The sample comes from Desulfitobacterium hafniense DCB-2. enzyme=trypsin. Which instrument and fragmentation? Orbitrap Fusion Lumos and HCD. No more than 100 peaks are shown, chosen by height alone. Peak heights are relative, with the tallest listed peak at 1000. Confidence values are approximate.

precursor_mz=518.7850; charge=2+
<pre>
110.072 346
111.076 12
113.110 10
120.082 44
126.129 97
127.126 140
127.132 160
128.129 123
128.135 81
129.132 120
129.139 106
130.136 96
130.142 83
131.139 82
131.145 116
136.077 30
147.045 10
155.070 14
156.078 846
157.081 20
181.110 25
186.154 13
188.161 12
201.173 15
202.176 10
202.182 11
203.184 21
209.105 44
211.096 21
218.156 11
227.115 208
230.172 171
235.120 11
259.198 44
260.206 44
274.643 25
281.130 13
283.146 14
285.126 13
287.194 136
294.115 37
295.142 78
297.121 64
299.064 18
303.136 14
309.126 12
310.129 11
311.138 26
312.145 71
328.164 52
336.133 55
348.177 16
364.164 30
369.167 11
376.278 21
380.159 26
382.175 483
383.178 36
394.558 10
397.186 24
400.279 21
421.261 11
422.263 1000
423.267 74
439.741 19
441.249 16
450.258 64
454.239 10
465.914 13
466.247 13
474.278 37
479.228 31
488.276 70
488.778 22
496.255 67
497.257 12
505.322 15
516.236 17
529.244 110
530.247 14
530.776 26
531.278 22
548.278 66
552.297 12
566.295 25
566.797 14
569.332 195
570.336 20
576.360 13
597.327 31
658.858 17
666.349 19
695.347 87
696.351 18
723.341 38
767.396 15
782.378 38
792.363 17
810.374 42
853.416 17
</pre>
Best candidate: [+42.0106]-M[+15.9949]LTGAEK[+229.1629]
Reliability: good, 90%
PTMs: acetylation on the N-terminus, oxidation on M1 and a TMT 6/10/11-plex tag on K7
Calculated monoisotopic mass: 1035.5473 Da
Share of listed intensity explained: 21%
Bonds covered: 4 of 6
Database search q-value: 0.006
From protein: DUF1858 domain-containing protein (Dhaf_1071, B8FZQ7)
Location: 1-7
Organism: Desulfitobacterium hafniense
Neutral mass: 1035.555 Da
Peak assignments:
reporter ion	126.129
reporter ion	127.126
reporter ion	127.132
reporter ion	128.129
reporter ion	128.135
reporter ion	129.132
reporter ion	129.139
reporter ion	130.136
reporter ion	130.142
reporter ion	131.139
reporter ion	131.145
intact tag	230.172
b(2)-H2O	285.126
b(2)	303.136
y(1)	376.278
y(2)	505.322
y(3)	576.360